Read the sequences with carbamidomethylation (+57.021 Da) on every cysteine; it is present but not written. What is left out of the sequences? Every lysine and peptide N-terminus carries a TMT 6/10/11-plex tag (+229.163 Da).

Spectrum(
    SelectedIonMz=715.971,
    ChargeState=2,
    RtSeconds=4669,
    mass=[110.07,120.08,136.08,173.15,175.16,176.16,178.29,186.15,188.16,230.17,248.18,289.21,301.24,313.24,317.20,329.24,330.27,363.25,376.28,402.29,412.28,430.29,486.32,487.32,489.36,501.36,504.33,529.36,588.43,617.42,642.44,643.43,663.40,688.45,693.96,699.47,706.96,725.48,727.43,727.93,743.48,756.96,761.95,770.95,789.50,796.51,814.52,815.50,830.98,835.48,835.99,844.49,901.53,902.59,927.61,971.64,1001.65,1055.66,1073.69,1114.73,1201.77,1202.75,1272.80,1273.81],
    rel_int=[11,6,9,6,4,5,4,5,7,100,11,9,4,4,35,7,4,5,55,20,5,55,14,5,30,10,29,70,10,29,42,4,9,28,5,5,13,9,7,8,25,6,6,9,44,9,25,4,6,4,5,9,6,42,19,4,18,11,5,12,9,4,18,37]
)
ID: SLVLTALQK
Estimated confidence: almost certain
PTMs: only the fixed ones
Elemental formula: C60[13C]8H121N13[15N]2O17
Calculated mass: 1429.9274 Da
Explained intensity: 70%
Bond coverage: 8 of 8
Organism: Mus musculus
Precursor neutral mass: 1429.927 Da
Order taken from the database: none
Peak annotations:
| m/z | ion |
|---|---|
| 230.17 | whole tag |
| 289.21 | a1 |
| 317.20 | b1 |
| 376.28 | y1 |
| 402.29 | a2 |
| 412.28 | b2-H2O |
| 430.29 | b2 |
| 486.32 | y2-H2O |
| 501.36 | a3 |
| 504.33 | y2 |
| 529.36 | b3 |
| 617.42 | y3 |
| 642.44 | b4 |
| 688.45 | y4 |
| 706.96 | precursor-H2O++ |
| 725.48 | b5-H2O |
| 743.48 | b5 |
| 789.50 | y5 |
| 796.51 | b6-H2O |
| 814.52 | b6 |
| 902.59 | y6 |
| 927.61 | b7 |
| 1001.65 | y7 |
| 1055.66 | b8 |
| 1114.73 | y8 |

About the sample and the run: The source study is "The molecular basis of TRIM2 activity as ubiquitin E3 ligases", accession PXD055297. Species in the dataset: Homo sapiens and Mus musculus. Sample details: method: TMT isobaric labelling, high pH reversed-phase fractionation, nanoLC-MS/MS DDA; fraction: fraction 7. Enzyme: trypsin. Fragmentation technique: HCD.